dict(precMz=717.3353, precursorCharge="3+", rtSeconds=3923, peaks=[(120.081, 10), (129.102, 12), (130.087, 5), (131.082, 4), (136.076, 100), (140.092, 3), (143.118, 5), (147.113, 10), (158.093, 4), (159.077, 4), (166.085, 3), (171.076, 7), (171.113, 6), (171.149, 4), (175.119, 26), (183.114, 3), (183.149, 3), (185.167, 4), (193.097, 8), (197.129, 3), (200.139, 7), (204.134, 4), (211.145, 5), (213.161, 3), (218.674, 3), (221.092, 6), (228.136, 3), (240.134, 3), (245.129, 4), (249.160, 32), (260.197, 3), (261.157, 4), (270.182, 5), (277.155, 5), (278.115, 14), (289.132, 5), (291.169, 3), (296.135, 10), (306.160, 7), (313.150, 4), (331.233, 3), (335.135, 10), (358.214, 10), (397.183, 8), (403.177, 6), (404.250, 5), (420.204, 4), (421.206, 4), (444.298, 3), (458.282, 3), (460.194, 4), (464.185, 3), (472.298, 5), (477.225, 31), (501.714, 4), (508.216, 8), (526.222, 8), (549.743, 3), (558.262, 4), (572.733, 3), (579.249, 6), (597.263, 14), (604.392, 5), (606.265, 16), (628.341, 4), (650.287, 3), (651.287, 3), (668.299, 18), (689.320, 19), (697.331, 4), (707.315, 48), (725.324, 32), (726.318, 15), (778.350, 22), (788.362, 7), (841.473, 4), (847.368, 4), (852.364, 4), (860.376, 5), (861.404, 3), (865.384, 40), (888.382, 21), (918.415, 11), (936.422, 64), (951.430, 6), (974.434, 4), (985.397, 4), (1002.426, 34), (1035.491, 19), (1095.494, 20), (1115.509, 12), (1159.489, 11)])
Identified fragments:
175.119  y1
306.160  y2
420.204  y3
477.225  y4
606.265  y5
707.315  y6
778.350  y7
865.384  y8
936.422  y9
1035.491  y10
159.077  b2
296.135  b3
397.183  b4
526.222  b5
597.263  b6
668.299  b7
725.324  b8
888.382  b9
1002.426  b10
501.714  b10²⁺
1115.509  b11
558.262  b11²⁺
158.093  y1-NH3
289.132  y2-NH3
403.177  y3-NH3
460.194  y4-NH3
847.368  y8-H2O
918.415  y9-H2O
508.216  b5-H2O
579.249  b6-H2O
650.287  b7-H2O
985.397  b10-NH3
549.743  b11-NH3²⁺
131.082  a2
697.331  a8
974.434  a10
143.118  internal VA-CO
171.113  internal VA
185.167  internal LV-CO
193.097  internal GY-CO
200.139  internal NL-CO
213.161  internal LV
221.092  internal GY
228.136  internal NL
278.115  internal YN
335.135  internal GYN
136.076  Imm-Y
Proposed peptide: TGHTEAAGYNLVASATEGNMR
Confidence in the match: firm, 99%
Runners-up: nothing close
Modified residues: none
Share of listed intensity explained: 71%
Source protein: serine-type D-Ala-D-Ala carboxypeptidase (dacA, B4EV04)
Neutral mass: 2148.984 Da
Order taken from the database: T1-G2

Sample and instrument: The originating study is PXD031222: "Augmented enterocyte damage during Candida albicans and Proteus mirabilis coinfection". Species in the dataset: Candida albicans and Proteus mirabilis HI4320. Conditions of this sample: strain: HI4320; medium: KBM cell culture medium; treatment: none (unconditioned medium); time: 5 h. Protease for the digest: trypsin. MS instrument: Q Exactive HF.